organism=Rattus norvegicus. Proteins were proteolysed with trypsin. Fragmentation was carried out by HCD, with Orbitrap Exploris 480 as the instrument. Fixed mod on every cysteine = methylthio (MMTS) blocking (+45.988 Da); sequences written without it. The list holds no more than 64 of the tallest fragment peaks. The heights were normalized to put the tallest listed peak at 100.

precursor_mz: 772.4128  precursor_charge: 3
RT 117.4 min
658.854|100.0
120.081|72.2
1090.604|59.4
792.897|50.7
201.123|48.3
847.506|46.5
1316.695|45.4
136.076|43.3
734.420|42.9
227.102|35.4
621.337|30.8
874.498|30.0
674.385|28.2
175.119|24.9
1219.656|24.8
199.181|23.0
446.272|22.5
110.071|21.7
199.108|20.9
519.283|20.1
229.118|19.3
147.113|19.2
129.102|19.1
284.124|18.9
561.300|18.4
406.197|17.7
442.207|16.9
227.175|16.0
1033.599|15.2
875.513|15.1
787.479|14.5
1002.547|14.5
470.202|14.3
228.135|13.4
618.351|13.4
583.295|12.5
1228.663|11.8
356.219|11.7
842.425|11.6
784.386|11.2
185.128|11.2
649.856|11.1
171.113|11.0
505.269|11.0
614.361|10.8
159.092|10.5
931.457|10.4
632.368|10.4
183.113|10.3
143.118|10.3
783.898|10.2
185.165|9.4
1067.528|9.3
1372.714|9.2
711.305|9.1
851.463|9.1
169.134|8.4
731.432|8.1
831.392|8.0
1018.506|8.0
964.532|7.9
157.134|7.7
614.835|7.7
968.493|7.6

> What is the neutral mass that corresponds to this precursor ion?
The m/z less the proton mass (1.00728), all multiplied by 3, is 2314.217 Da.

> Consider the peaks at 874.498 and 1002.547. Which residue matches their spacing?
The gap comes to 128.049. The residue that fits is glutamine (Q), residue mass 128.059.

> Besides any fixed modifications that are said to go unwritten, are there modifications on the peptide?
No, nothing to report.

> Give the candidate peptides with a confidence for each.
#1 IIEYLVPDSGPEQSLLDASLR 99%

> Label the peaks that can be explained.
136.076 -> Y immonium | 175.119 -> y1 | 199.181 -> a2 | 227.175 -> b2 | 284.124 -> internal GPE | 356.219 -> b3 | 406.197 -> internal IEY | 446.272 -> y4 | 505.269 -> internal EYLV | 519.283 -> b4 | 561.300 -> y5 | 614.361 -> b5-H2O | 614.835 -> y11++ | 632.368 -> b5 | 674.385 -> y6 | 731.432 -> b6 | 783.898 -> y15-H2O++ | 784.386 -> y15-NH3++ | 787.479 -> y7 | 792.897 -> y15++ | 842.425 -> y16++ | 874.498 -> y8 | 1002.547 -> y9 | 1228.663 -> y11 | 1372.714 -> y13
Probably co-isolated: EVPEGWLIFVAER, 2+, precursor 772.91. Ions: 229.118 -> b2 | 621.337 -> y5 | 734.420 -> y6 | 847.506 -> y7 | 1090.604 -> y9 | 1219.656 -> y10 | 1316.695 -> y11